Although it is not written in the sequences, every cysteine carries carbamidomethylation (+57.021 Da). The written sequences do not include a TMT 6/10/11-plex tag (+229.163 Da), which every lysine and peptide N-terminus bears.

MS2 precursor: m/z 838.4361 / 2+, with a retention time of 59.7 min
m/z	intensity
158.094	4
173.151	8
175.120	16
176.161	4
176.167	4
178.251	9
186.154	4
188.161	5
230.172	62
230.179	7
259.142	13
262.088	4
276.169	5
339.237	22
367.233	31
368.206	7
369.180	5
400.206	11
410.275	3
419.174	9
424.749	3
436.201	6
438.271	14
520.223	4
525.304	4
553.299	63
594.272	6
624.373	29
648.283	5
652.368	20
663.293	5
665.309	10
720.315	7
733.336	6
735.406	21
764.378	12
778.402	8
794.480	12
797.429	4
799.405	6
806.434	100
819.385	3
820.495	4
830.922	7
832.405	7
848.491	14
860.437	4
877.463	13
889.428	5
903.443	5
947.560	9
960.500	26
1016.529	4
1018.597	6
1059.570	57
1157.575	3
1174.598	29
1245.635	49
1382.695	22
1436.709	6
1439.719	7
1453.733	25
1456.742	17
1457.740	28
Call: HADVM(ox)IVAGTCTR
Est. probability: 99%
Competing matches: none in contention
Mods: oxidation on M5
Precursor error: +11.4 ppm
Explained intensity: 75%
Bonds covered: 11 of 12
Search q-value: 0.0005
Species: Desulfitobacterium hafniense
Measured neutral mass: 1674.858 Da
Labelled peaks: 806.434 -> parent-CH4SO²⁺, 553.299 -> b3, 230.172 -> whole tag, 1059.570 -> y10-CH4SO, 1245.635 -> y12-CH4SO, 367.233 -> b1, 624.373 -> a4, 1174.598 -> y11-CH4SO, 960.500 -> y9-CH4SO, 339.237 -> a1, 1382.695 -> b11-H2O, 735.406 -> b5-CH4SO, 652.368 -> b4, 175.120 -> y1, 848.491 -> b6-CH4SO, 438.271 -> b2, 877.463 -> y8, 259.142 -> y2-NH3, 764.378 -> y7, 665.309 -> y6, 947.560 -> b7-CH4SO, 419.174 -> y3-NH3, 799.405 -> b5, 594.272 -> y5, 1018.597 -> b8-CH4SO, 436.201 -> y3, 276.169 -> y2, 648.283 -> y6-NH3, 158.094 -> y1-NH3, 525.304 -> a3, 520.223 -> y4-NH3, 860.437 -> y8-NH3, 410.275 -> a2

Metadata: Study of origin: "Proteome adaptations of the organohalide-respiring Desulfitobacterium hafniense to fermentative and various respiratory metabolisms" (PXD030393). Sample source (organism): Desulfitobacterium hafniense DCB-2. Recorded for this sample: strain: DCB-2; material: cells; extract: OFF-Gel peptide fraction; fraction: 09. Digestion enzyme: trypsin. Data were collected with HCD fragmentation on Orbitrap Fusion Lumos.